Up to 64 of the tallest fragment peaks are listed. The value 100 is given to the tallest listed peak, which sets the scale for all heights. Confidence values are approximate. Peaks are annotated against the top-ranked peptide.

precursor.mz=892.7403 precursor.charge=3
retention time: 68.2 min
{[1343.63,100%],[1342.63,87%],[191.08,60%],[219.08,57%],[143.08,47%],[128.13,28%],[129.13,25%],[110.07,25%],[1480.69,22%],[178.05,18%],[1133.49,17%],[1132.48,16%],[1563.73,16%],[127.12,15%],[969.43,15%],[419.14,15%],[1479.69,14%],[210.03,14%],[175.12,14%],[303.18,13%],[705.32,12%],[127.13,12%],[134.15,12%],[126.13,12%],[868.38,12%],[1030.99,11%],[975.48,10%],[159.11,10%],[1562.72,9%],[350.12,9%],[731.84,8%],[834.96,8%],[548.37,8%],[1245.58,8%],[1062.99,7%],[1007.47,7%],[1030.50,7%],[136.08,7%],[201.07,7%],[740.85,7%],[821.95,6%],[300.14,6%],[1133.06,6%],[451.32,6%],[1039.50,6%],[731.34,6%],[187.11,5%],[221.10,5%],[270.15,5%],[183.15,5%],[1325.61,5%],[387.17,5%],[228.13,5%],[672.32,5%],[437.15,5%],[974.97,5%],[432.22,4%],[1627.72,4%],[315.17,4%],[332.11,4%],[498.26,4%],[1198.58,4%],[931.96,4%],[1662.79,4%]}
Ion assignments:
- y1 +R, 175.12
- y2 +Q, 303.18
- y3 +E, 432.22
- y6 +GSE, 705.32
- y7 +Y, 868.38
- y8 +T, 969.43
- y10 +IY, 1245.58
- y11 +P, 1342.63
- y12 +H, 1479.69
- b2 +SM, 219.08
- b3 +M, 350.12
- b4 +S, 437.15
- y11-NH3, 1325.61
- y12-H2O++, 731.34
- y13-CH4SO, 1562.72
- b2-H2O, 201.07
- b3-H2O, 332.11
- b4-H2O, 419.14
- a2, 191.08
- int. SV-CO, 159.11
- int. SV, 187.11
- int. VQ, 228.13
- int. SVQ, 315.17
- imm. H, 110.07
- imm. Y, 136.08
- y12-H2O++ 13C, 731.84
- y11 13C, 1343.63
- y12 13C, 1480.69
- y13-CH4SO 13C, 1563.73
Putative peptide: SMMSVQSSLVM(+15.99)HPIYTYGSEEQR
ID confidence: 0.99
Also possible: none in contention
Modified residues: oxidation on M11
Calculated mass: 2675.2030 Da
Error: -1.5 ppm
Explained intensity: 61%
Cleavages seen: 12 of 22
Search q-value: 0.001
From protein: Glutaryl-CoA dehydrogenase, mitochondrial (Gcdh, Q60759)
Location: 139-161
Observed mass: 2675.199 Da
Residues the ladder does not order: S1-M2, V5-M11, I14-Y15, G18-E20

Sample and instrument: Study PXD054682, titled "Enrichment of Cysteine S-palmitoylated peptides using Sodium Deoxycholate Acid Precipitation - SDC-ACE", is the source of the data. Organisms in this study: Acyrthosiphon pisum and Mus musculus. Protein cleavage by trypsin. Fragmentation type: HCD.